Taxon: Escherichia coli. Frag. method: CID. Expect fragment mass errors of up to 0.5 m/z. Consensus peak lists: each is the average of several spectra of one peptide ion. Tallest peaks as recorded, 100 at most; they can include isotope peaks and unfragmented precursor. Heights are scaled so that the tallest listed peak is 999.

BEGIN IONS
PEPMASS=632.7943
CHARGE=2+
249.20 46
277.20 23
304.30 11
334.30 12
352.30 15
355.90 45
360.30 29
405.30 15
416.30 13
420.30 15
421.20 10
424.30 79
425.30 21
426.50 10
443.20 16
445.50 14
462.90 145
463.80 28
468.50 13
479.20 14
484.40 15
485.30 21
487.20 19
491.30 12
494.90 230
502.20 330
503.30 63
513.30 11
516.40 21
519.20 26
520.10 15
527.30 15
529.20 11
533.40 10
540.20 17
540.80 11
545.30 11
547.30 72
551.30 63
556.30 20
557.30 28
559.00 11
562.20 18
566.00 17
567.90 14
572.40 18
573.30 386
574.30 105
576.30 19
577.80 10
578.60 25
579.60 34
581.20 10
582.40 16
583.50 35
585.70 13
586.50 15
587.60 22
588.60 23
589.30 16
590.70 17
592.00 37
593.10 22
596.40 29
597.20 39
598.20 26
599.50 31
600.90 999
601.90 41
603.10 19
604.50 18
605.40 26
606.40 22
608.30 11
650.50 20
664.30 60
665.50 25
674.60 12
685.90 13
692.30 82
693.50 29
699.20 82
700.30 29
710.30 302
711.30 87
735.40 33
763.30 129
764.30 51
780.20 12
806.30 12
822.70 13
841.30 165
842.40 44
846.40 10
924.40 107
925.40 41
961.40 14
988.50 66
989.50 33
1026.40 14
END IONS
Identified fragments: 249.20 is a2; 277.20 is b2; 424.30 is b3; 425.30 is b3+i; 485.30 is y4-NH3; 494.90 is y8²⁺; 502.20 is y4; 503.30 is y4+i; 551.30 is y9²⁺; 556.30 is y5-NH3; 573.30 is y5; 574.30 is y5+i; 664.30 is a5; 692.30 is b5; 710.30 is y6; 711.30 is y6+i; 763.30 is b6; 764.30 is b6+i; 841.30 is y7; 988.50 is y8; 989.50 is y8+i
Likeliest peptide: YIM(ox)MHAPTER
Assignment confidence: 99%
Could also be: none close
Molecular formula: C54H85N15O16S2
Explained intensity: 45%
Cleavages seen: 6 of 9
Protein: ATP phosphoribosyltransferase (hisG, P60757)
Residues: 228-237
Taxon: Escherichia coli
Residues whose order the peaks leave open: P7-R10